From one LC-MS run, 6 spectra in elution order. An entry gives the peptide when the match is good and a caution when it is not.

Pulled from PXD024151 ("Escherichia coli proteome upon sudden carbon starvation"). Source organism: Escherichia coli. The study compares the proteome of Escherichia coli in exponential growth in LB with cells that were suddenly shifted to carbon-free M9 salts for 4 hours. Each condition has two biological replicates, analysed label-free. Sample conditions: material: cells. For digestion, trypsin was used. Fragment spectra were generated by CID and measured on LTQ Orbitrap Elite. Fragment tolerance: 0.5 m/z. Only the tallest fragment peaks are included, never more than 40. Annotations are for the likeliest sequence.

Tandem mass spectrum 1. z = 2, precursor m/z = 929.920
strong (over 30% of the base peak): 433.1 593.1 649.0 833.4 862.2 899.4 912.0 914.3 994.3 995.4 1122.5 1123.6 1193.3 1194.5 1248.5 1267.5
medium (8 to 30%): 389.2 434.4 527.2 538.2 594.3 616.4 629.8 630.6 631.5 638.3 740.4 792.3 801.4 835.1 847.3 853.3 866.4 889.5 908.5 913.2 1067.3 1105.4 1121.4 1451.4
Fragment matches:
| m/z | ion |
|---|---|
| 593.1 | y5 |
| 792.3 | y7 |
| 994.3 | y9 |
| 1122.5 | y10 |
| 1193.3 | y11 |
| 389.2 | b4 |
| 1067.3 | b11 |
| 1451.4 | b15 |
| 1105.4 | y10-NH3 |
| 847.3 | b9-H2O |
| 1121.4 | b12-NH3 |
| 638.3 | a7 |
| 1194.5 | y11 isotope |
Shortlist: {"STVTGGYAQSDAQGQM(ox)NK": "fairly confident, 90%"}
Modifications: oxidation on M16
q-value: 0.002
From protein: Outer membrane protein X (ompX, P0A919)

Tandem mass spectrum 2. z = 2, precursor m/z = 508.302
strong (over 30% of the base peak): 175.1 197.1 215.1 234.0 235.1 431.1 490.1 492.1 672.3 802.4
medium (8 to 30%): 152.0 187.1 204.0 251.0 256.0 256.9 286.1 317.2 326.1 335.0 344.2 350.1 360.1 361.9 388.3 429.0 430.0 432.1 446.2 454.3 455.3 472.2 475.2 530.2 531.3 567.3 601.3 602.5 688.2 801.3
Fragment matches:
| m/z | ion |
|---|---|
| 175.1 | y1 |
| 360.1 | y3 |
| 431.1 | y4 |
| 530.2 | y5 |
| 601.3 | y6 |
| 672.3 | y7 |
| 801.3 | y8 |
| 215.1 | b2 |
| 344.2 | b3 |
| 197.1 | b2-H2O |
| 326.1 | b3-H2O |
| 567.3 | b6-H2O |
| 187.1 | a2 |
| 432.1 | y4 isotope |
Shortlist: {"LTEAAVAGKR": "confident, 99%"}
Modifications: none
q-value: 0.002
From protein: DNA-directed RNA polymerase subunit beta' (rpoC, P0A8T8)

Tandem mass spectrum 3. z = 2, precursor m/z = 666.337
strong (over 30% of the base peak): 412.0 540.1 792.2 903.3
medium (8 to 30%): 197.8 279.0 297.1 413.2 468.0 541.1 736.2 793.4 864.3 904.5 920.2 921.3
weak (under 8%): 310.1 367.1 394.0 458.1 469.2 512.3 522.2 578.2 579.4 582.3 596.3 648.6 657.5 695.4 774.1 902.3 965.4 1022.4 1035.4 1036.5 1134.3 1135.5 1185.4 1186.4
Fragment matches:
| m/z | ion |
|---|---|
| 310.1 | y2 |
| 367.1 | y3 |
| 468.0 | y4 |
| 596.3 | y5 |
| 695.4 | y6 |
| 792.2 | y7 |
| 920.2 | y8 |
| 1035.4 | y9 |
| 1134.3 | y10 |
| 197.8 | b2 |
| 297.1 | b3 |
| 412.0 | b4 |
| 540.1 | b5 |
| 736.2 | b7 |
| 864.3 | b8 |
| 965.4 | b9 |
| 1022.4 | b10 |
| 578.2 | y5-H2O |
| 774.1 | y7-H2O |
| 902.3 | y8-H2O |
| 903.3 | y8-NH3 |
| 279.0 | b3-H2O |
| 394.0 | b4-H2O |
| 522.2 | b5-H2O |
| 512.3 | a5 |
| 413.2 | b4 isotope |
| 469.2 | y4 isotope |
| 541.1 | b5 isotope |
| 793.4 | y7 isotope |
| 921.3 | y8 isotope |
| 1036.5 | y9 isotope |
Shortlist: {"QS(-h2o)VDQPVQTGYK": "fairly confident, 85%"}
Modifications: dehydration on S2
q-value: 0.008
From protein: ATP synthase subunit alpha (atpA, P0ABB2)

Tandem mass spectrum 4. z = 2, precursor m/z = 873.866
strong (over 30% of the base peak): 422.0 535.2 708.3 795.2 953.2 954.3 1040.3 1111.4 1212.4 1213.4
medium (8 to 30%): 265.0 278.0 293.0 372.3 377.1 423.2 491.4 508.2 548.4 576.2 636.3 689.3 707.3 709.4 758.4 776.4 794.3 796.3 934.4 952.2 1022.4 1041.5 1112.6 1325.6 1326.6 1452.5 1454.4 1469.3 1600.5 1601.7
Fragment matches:
| m/z | ion |
|---|---|
| 953.2 | y8 |
| 1040.3 | y9 |
| 1111.4 | y10 |
| 1212.4 | y11 |
| 1325.6 | y12 |
| 1454.4 | y13 |
| 293.0 | b2 |
| 422.0 | b3 |
| 535.2 | b4 |
| 636.3 | b5 |
| 707.3 | b6 |
| 794.3 | b7 |
| 1600.5 | b14 |
| 1022.4 | y9-H2O |
| 689.3 | b6-H2O |
| 265.0 | a2 |
| 776.4 | b7-H2O or y7-NH3 |
| 423.2 | b3 isotope |
| 1213.4 | y11 isotope |
| 1326.6 | y12 isotope |
Shortlist: {"YEEITASC(cam)S(-h2o)C(cam)GNVM(ox)K": "leaning, 65%"}

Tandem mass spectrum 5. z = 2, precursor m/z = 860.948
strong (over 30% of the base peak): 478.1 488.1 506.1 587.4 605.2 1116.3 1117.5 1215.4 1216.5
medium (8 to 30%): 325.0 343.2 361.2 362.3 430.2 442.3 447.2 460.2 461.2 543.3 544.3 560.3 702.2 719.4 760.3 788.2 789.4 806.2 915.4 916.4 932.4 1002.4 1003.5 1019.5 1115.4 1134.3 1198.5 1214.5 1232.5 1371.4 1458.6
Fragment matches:
| m/z | ion |
|---|---|
| 447.2 | y4 |
| 560.3 | y5 |
| 760.3 | y7 |
| 932.4 | y9 |
| 1019.5 | y10 |
| 1116.3 | y11 |
| 1215.4 | y12 |
| 1458.6 | y15 |
| 506.1 | b5 |
| 605.2 | b6 |
| 702.2 | b7 |
| 543.3 | y5-NH3 |
| 915.4 | y9-NH3 |
| 1002.4 | y10-NH3 |
| 1198.5 | y12-NH3 |
| 488.1 | b5-H2O |
| 478.1 | a5 |
| 916.4 | y9-NH3 isotope |
| 1003.5 | y10-NH3 isotope |
| 1216.5 | y12 isotope |
Shortlist: {"VYSGVVN(-nh3)SGDTVLNSVK": "doubtful, 30%", "VYSGVVNSGDTVLN(-nh3)SVK": "doubtful, 25%"}
Localization is not certain.

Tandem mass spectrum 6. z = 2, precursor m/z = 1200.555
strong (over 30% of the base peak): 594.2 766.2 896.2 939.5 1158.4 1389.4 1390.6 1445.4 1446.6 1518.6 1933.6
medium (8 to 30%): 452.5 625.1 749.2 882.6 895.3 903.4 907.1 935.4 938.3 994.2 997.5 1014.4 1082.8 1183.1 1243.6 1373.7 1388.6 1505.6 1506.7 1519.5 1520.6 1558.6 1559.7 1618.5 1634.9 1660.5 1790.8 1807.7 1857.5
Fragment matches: -
Shortlist: unidentified